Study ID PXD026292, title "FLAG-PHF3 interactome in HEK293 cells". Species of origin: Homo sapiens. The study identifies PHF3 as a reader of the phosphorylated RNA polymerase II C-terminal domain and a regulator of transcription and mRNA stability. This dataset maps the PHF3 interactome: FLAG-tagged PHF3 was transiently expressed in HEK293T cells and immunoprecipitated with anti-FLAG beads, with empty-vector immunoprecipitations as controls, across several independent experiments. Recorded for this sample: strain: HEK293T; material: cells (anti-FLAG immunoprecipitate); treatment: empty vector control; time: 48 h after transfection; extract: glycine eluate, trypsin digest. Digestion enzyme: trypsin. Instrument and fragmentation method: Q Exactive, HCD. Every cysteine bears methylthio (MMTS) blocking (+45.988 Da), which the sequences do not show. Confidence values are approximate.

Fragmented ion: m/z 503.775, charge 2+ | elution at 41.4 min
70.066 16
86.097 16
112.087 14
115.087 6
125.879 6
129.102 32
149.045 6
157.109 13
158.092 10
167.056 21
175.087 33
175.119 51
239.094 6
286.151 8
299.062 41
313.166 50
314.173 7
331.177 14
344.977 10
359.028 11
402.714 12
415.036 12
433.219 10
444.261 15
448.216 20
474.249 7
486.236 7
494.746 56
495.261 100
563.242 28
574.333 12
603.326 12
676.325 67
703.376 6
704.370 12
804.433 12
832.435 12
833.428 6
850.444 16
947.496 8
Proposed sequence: RFEGLTQR
Assignment confidence: 99%
PTMs: none | Chemical formula: C43H71N15O13 | Theoretical neutral mass: 1005.5356 Da | Stretches of unproven order: G4-L5
Assignments:
175.119: y1
574.333: y5
703.376: y6
850.444: y7
433.219: b3
603.326: b5
704.370: b6
832.435: b7
157.109: y1-H2O
158.092: y1-NH3
286.151: y2-NH3
804.433: a7
495.261: precursor-NH3 2+
86.097: immonium L/I
112.087: immonium R-NH3